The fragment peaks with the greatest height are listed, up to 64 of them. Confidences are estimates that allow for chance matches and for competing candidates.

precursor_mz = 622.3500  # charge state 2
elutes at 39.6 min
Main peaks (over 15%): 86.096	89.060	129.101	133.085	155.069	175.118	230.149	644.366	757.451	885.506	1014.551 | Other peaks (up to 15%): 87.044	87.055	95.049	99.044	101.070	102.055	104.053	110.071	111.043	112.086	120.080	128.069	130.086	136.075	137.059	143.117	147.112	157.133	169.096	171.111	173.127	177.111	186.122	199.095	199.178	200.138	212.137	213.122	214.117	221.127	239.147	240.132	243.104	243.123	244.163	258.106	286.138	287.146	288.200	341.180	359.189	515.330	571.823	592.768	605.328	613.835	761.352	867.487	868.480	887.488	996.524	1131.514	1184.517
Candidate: TKEQIENLLR 90%
Modifications: none; Elemental formula: C53H94N16O18; Theoretical neutral mass: 1242.6932 Da; Bond coverage: 8 of 9; Precursor neutral mass: 1242.685 Da; Stretches of unproven order: N7-L8
Ions assigned:
86.096 Imm-L/I
87.055 Imm-N
101.070 Imm-Q
102.055 Imm-E
112.086 Imm-R-NH3
175.118 y1
212.137 b2-H2O
213.122 b2-NH3
230.149 b2
288.200 y2
341.180 b3-H2O
359.189 b3
515.330 y4
571.823 y9++
613.835 parent-NH3++
644.366 y5
757.451 y6
867.487 y7-H2O
868.480 y7-NH3
885.506 y7
1014.551 y8

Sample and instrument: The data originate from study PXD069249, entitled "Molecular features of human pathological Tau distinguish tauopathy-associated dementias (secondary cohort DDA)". This sample is of Homo sapiens origin. Sample conditions: material: brain tissue, Brodmann area 39; extract: sarkosyl-insoluble fraction; clinical group: Pick's disease. Peptides were produced with trypsin as the protease. Run on Q Exactive HF, fragmented with HCD.